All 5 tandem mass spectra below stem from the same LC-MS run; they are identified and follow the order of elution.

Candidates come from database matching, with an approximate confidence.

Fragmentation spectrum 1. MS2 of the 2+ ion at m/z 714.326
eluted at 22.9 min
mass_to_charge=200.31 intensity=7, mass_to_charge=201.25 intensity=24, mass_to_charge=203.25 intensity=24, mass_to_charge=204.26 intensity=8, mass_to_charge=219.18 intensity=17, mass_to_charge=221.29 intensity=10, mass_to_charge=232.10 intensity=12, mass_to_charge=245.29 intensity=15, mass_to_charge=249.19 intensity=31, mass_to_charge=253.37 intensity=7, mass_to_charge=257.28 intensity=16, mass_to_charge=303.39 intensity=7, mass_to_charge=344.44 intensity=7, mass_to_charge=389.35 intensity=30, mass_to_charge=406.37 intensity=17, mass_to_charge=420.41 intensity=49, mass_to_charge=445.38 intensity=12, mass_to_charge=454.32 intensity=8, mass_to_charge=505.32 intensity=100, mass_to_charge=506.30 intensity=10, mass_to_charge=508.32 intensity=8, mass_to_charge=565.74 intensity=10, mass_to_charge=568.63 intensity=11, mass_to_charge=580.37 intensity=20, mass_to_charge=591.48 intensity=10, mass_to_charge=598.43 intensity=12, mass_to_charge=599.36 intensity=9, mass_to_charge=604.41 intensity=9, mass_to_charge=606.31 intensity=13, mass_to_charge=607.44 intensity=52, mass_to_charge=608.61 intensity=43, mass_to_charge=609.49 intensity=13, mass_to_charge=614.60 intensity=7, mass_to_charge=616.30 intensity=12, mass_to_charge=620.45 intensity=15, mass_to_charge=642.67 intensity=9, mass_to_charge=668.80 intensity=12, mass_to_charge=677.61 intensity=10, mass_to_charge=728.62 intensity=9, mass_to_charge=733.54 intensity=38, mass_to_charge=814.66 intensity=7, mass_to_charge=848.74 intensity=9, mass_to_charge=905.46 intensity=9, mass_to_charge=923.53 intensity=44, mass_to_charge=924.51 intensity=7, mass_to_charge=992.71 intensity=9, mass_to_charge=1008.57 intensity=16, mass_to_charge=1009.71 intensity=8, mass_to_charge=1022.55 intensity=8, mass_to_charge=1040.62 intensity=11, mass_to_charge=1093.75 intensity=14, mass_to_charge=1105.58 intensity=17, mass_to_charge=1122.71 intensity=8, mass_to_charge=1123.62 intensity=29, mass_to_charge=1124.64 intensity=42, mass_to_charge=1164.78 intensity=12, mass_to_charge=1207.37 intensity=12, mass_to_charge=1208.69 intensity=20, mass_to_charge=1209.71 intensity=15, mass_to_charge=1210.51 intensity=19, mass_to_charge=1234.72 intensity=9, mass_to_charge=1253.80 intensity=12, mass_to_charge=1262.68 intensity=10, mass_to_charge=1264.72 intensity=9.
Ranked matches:
#1 (+304.21)-DC(+57.02)DLDVAC(+57.02)R: fairly high, 90%
Elemental formula: C49[13C]7H94N17[15N]O21S2 | Neutral mass: 1426.637 Da | Residues the ladder does not order: none
Peak assignments: 505.32 [y4+], 420.41 [b1+], 923.53 [b5+], 733.54 [y6+], 389.35 [y3-NH3+], 580.37 [b2+], 406.37 [y3+], 1008.57 [y8+], 620.45 [y5+], 1093.75 [b7+], 1253.80 [b8+], 506.30 [y4+ M+1], 905.46 [b5-H2O+], 1022.55 [b6+], 1009.71 [y8+ M+1], 924.51 [b5+ M+1], 253.37 [y4++]

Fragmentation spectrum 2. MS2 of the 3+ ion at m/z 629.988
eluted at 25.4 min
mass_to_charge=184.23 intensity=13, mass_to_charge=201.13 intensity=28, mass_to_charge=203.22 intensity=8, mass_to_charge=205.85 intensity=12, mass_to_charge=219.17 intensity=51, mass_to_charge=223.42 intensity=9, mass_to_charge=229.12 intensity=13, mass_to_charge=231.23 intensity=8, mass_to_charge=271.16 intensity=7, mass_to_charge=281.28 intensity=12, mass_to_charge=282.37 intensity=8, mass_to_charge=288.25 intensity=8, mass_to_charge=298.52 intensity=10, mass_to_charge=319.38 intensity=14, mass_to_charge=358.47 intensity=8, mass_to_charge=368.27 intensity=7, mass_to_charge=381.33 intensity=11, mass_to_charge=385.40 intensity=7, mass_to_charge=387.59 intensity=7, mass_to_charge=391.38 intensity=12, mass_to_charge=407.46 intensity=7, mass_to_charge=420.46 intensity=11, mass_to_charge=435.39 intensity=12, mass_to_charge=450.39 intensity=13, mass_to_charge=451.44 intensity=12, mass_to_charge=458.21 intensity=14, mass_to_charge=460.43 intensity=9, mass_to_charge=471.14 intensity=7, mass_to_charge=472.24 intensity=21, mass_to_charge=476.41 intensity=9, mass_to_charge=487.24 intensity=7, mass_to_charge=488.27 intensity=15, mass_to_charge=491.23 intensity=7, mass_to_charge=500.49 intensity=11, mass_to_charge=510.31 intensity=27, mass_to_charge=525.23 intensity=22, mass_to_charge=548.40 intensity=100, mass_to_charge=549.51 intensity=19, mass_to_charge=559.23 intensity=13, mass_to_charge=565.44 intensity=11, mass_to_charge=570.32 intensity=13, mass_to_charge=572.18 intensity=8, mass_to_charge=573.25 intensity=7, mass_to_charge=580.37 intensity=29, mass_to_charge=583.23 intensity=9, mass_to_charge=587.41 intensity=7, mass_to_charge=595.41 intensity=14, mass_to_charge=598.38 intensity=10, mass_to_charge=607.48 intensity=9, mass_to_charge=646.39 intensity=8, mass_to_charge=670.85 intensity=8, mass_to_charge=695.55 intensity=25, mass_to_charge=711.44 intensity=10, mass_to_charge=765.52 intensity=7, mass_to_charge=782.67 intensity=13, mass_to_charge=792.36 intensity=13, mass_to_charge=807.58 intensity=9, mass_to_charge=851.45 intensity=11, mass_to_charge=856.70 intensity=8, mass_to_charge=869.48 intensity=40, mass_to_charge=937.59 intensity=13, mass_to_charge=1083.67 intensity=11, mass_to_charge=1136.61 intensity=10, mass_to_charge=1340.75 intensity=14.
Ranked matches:
#1 (+304.21)-DAGFSSPDGSDPK(+304.21): high, 99%
Elemental formula: C67[13C]14H126N20[15N]2O29 | Neutral mass: 1886.942 Da | Residues the ladder does not order: G3-F4, P7-D8, G9-K13
Peak assignments: 548.40 [y2+ or b3+], 869.48 [b6+], 510.31 [y7++], 695.55 [b4+], 1340.75 [y10+ or b11+], 782.67 [b5+], 435.39 [b6++], 851.45 [b6-H2O+], 420.46 [b1+], 807.58 [y5+], 646.39 [y3-NH3+], 491.23 [b2+]

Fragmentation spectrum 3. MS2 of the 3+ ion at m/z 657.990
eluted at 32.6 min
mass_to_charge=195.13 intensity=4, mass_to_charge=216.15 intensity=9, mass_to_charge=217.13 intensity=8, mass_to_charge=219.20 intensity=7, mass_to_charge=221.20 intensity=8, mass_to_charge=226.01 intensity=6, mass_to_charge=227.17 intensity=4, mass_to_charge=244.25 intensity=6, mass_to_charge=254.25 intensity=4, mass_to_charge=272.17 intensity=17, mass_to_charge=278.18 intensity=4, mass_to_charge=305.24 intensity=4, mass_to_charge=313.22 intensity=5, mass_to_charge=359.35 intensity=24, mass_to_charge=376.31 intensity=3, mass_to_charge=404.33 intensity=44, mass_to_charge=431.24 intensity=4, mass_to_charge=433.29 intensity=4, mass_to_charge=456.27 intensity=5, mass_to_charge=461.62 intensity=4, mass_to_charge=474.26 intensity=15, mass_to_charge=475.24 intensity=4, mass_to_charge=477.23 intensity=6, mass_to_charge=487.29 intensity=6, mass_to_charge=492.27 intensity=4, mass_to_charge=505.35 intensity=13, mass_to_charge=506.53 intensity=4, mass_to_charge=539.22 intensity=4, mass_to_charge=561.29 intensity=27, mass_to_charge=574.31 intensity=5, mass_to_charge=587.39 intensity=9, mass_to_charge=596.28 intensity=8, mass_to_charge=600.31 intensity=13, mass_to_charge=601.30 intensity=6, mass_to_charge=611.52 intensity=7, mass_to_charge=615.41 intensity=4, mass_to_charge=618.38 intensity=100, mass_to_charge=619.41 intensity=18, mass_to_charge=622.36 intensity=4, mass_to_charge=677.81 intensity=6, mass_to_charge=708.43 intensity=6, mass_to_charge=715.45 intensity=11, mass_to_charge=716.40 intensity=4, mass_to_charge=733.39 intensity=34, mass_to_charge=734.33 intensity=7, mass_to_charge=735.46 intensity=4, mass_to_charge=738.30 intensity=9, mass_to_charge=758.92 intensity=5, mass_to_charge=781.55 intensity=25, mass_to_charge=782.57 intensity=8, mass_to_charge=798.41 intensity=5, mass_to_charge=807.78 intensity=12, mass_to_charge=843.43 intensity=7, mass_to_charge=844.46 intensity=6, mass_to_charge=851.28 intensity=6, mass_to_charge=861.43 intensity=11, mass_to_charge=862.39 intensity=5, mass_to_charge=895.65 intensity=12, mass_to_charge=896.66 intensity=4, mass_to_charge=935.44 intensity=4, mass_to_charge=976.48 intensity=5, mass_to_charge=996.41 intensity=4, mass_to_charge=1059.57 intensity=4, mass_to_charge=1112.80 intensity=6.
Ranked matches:
#1 (+304.21)-VTLYNTDQDGSDSPR: high, 99%
Elemental formula: C75[13C]7H130N23[15N]O32 | Neutral mass: 1970.948 Da | Residues the ladder does not order: L3-Y4, P14-R15
Peak assignments: 618.38 [y6+], 404.33 [b1+], 733.39 [y7+], 561.29 [y5+], 781.55 [b4+], 359.35 [y3+], 619.41 [y6+ M+1], 272.17 [y2+], 474.26 [y4+], 505.35 [b2+], 600.31 [y6-H2O+], 895.65 [b5+], 807.78 [b12++], 861.43 [y8+], 587.39 [y11-H2O++], 782.57 [b4+ M+1], 596.28 [y11++], 843.43 [y8-H2O+], 862.39 [y8+ M+1], 456.27 [y4-H2O+], 976.48 [y9+], 506.53 [b2+ M+1], 254.25 [y2-H2O+], 539.22 [y10++], 896.66 [b5+ M+1], 475.24 [y4+ M+1], 431.24 [y8++], 376.31 [a1+]

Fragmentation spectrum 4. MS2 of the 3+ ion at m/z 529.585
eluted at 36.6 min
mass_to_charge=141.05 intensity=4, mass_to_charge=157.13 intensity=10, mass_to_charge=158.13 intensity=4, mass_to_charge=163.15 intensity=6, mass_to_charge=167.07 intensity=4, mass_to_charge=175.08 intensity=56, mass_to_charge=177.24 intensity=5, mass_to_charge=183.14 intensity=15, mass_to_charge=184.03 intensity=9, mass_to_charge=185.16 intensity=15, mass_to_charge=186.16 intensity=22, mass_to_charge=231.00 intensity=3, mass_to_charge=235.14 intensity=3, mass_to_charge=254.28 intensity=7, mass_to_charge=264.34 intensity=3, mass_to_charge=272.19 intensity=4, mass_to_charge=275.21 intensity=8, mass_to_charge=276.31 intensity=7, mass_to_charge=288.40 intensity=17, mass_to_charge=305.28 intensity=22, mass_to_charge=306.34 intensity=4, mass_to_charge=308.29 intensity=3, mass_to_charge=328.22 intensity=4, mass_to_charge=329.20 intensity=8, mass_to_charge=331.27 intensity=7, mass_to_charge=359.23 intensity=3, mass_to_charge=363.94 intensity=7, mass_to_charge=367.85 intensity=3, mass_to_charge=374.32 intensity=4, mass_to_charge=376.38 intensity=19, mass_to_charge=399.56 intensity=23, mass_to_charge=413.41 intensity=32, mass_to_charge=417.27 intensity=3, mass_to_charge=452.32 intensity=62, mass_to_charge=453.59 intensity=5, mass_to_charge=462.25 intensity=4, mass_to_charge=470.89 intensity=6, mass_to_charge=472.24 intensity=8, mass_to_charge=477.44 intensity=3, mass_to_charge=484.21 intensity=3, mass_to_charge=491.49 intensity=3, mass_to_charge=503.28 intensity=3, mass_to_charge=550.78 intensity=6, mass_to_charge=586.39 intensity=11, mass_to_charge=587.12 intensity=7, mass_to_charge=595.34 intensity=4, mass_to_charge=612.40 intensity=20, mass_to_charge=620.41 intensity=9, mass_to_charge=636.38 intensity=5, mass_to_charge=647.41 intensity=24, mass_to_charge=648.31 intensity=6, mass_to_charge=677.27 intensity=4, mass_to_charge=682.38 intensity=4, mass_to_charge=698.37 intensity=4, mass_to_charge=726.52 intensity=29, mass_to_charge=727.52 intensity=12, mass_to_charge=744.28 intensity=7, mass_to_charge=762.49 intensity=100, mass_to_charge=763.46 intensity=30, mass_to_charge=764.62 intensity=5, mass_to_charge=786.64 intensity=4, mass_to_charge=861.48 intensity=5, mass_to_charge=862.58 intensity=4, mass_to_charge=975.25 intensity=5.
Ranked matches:
#1 (+304.21)-FC(+57.02)NVDDDELR: high, 99%
Elemental formula: C59[13C]7H103N18[15N]O24S | Neutral mass: 1585.733 Da | Residues the ladder does not order: none
Peak assignments: 762.49 [y6+], 452.32 [b1+], 175.08 [y1+], 413.41 [b4++], 763.46 [y6+ M+1], 726.52 [b3+], 647.41 [y5+], 612.40 [b2+], 288.40 [y2+], 727.52 [b3+ M+1], 157.13 [y1-H2O+], 648.31 [y5+ M+1], 470.89 [b5++], 861.48 [y7+], 417.27 [y3+]

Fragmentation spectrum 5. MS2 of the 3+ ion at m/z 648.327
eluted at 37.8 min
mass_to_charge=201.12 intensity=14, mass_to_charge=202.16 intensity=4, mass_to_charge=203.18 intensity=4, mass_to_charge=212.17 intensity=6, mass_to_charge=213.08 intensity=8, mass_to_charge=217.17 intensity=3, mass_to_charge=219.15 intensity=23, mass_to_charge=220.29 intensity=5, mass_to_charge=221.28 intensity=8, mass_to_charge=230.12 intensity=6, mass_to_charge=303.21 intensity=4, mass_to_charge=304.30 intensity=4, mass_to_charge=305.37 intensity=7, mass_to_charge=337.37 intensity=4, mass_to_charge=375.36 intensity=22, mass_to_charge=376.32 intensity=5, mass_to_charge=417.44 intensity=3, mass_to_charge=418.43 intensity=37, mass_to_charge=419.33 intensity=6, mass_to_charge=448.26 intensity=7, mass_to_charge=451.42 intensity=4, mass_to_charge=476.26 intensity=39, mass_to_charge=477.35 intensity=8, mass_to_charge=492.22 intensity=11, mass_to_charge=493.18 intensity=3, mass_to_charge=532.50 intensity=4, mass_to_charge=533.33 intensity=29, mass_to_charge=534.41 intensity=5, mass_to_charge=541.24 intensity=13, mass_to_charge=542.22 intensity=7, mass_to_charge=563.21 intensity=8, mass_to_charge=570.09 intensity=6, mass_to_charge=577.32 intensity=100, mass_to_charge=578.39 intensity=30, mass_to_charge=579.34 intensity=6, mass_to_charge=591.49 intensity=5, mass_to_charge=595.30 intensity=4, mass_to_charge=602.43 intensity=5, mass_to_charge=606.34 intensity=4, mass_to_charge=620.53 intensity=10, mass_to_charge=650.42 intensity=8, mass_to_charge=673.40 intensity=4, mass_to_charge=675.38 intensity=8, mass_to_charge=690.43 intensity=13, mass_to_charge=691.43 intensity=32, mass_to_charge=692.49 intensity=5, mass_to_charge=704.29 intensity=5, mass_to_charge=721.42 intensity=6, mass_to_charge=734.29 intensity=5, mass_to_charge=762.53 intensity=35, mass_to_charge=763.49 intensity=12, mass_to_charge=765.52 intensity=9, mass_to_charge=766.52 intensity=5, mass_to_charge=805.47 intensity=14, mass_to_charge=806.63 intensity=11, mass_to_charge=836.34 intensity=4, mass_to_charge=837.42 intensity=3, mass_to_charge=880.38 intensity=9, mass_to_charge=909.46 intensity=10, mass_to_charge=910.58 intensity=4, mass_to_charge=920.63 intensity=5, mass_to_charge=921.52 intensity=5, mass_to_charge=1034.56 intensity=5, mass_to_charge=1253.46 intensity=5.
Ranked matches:
#1 (+304.21)-IDSAAM(+15.99)NDDITTSLR: high, 99%
Elemental formula: C72[13C]7H135N22[15N]O31S | Neutral mass: 1941.959 Da | Residues the ladder does not order: S13-R15
Peak assignments: 577.32 [y5+], 476.26 [y4+], 418.43 [b1+], 762.53 [b5+], 691.43 [b4+], 578.39 [y5+ M+1], 533.33 [b2+], 375.36 [y3+], 805.47 [y7+], 690.43 [y6+], 909.46 [b6+], 620.53 [b3+], 477.35 [y4+ M+1], 419.33 [b1+ M+1], 1034.56 [y9+], 376.32 [y3+ M+1], 591.49 [y10++], 534.41 [b2+ M+1], 1253.46 [b9+], 692.49 [b4+ M+1], 602.43 [b3-H2O+], 920.63 [y8+], 910.58 [b6+ M+1]

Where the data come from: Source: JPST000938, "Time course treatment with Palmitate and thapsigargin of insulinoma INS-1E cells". The sample was prepared from Rattus rattus. Enzyme used for proteolysis: trypsin. Peptides were fragmented with CID and the spectra were recorded on LTQ Orbitrap Velos. Low-resolution MS/MS; allow 0.5 m/z on fragment masses.